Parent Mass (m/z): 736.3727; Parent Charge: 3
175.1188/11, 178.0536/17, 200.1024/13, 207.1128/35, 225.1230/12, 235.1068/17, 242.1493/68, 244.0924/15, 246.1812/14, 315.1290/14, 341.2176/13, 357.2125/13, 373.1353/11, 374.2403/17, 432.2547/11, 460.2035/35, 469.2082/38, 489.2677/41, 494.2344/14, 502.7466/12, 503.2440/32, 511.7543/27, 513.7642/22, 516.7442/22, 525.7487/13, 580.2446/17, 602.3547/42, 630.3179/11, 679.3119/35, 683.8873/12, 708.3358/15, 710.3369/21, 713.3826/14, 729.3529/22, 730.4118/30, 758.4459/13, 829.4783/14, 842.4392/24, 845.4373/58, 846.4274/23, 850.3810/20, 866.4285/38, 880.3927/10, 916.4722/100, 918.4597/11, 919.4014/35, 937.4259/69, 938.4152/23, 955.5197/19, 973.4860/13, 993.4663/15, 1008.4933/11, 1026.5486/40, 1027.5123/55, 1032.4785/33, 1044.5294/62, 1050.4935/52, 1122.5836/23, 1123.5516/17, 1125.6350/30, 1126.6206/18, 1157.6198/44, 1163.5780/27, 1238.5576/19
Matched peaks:
246.18 y2
374.24 y3
489.27 y4
602.35 y5
730.41 y6
845.44 y7
916.47 y8
1044.53 y9
1157.62 y10
200.10 b2
580.24 b5
679.31 b6
850.38 b8
937.43 b9
469.21 b9++
1050.49 b10
525.75 b10++
1163.58 b11
357.21 y3-NH3
713.38 y6-NH3
1027.51 y9-NH3
513.76 y9-H2O++
919.40 b9-H2O
460.20 b9-H2O++
1032.48 b10-H2O
516.74 b10-H2O++
242.15 int LQ
244.09 int DQ
315.13 int QAD
Proposed peptide: AQGH(+57.02)EVGNSLLQADQLDQVK (0.45); else AQGHE(+57.02)VGNSLLQADQLDQVK (0.30)

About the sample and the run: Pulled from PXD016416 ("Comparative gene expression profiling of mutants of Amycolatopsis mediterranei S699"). The sample was sourced from Amycolatopsis mediterranei S699. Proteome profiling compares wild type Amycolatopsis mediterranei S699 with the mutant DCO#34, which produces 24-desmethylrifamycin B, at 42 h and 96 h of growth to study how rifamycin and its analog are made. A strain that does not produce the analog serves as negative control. Conditions of this sample: material: cells. The peptides result from digestion with trypsin. Measurements were performed with Q Exactive as the instrument.